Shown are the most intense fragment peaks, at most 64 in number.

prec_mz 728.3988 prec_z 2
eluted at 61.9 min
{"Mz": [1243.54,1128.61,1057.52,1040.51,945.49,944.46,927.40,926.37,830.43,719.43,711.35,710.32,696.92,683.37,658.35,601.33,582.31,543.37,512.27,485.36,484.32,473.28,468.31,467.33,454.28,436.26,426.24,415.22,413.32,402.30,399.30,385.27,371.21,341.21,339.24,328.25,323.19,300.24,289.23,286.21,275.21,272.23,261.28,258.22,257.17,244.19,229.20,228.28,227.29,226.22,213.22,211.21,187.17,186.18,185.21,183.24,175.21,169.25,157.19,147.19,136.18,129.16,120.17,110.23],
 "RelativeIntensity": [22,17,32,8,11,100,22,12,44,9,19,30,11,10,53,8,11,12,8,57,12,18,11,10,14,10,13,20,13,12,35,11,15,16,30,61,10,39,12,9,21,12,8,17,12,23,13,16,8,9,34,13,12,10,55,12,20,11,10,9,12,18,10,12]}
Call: VLDALNTAGQALNR [very high, 99%]
Modifications: none | Chemical formula: C61H106N20O21 | Share of listed intensity explained: 53% | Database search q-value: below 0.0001 | Neutral mass: 1454.783 Da
Fragment assignments: 175.21 is y1 | 289.23 is y2 | 402.30 is y3 | 473.28 is y4 | 601.33 is y5 | 658.35 is y6 | 830.43 is y8 | 944.46 is y9 | 1057.52 is y10 | 1128.61 is y11 | 1243.54 is y12 | 213.22 is b2 | 328.25 is b3 | 399.30 is b4 | 512.27 is b5 | 157.19 is y1-H2O | 1040.51 is y10-NH3 | 710.32 is b7-NH3 | 185.21 is a2 | 300.24 is a3 | 371.21 is a4 | 484.32 is a5 | 719.43 is prec-H2O++ | 945.49 is y9 iso1

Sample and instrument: The protease here was trypsin. Mass spectrometer used: Orbitrap Fusion Lumos. Fragment masses are of low resolution, good to about 0.5 m/z.